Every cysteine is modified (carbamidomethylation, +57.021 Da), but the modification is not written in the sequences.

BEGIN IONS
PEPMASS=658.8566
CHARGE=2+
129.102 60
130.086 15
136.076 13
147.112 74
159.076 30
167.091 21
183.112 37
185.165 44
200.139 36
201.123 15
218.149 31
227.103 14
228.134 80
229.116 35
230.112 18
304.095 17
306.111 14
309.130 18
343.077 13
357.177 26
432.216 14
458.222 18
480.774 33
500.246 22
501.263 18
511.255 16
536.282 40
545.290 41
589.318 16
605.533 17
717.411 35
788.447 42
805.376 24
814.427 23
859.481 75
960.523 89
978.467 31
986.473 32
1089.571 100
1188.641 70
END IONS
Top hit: GAVETAAKEEIAK
Estimated confidence: 99%
Elemental formula: C56H97N15O21
Calculated mass: 1315.6983 Da
Explained intensity: 72%
Source protein: Zinc protease (SAMN05444388_1068, A0A1M5PRW3)
Residues: 825-837
Protein's organism: Flavobacterium johnsoniae
Observed mass: 1315.699 Da
Residues the ladder does not order: G1-A2
Marked peaks:
| m/z | ion |
|---|---|
| 129.102 | y1-H2O |
| 130.086 | y1-NH3 |
| 147.112 | y1 |
| 200.139 | a3 |
| 201.123 | y2-NH3 |
| 218.149 | y2 |
| 228.134 | b3 |
| 229.116 | int. VE |
| 357.177 | b4 |
| 458.222 | b5 |
| 480.774 | y9²⁺ |
| 511.255 | b6-H2O |
| 536.282 | y10-H2O²⁺ |
| 545.290 | y10²⁺ |
| 589.318 | y5 |
| 717.411 | y6 |
| 788.447 | y7 |
| 859.481 | y8 |
| 960.523 | y9 |
| 986.473 | b10 |
| 1089.571 | y10 |
| 1188.641 | y11 |

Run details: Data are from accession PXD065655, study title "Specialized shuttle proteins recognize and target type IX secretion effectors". The sample was taken from Flavobacterium johnsoniae. Sample conditions: strain: CJ1827 (streptomycin-resistant derivative of ATCC 17061); material: cell lysate; medium: Casitone Yeast Extract (CYE); extract: anti-GFP co-immunoprecipitation after DSSO cross-linking. Protein digestion was performed with trypsin. Data acquired on Q Exactive Plus. Multiply charged fragments may be listed at their singly charged m/z, since the data were charge-deconvoluted.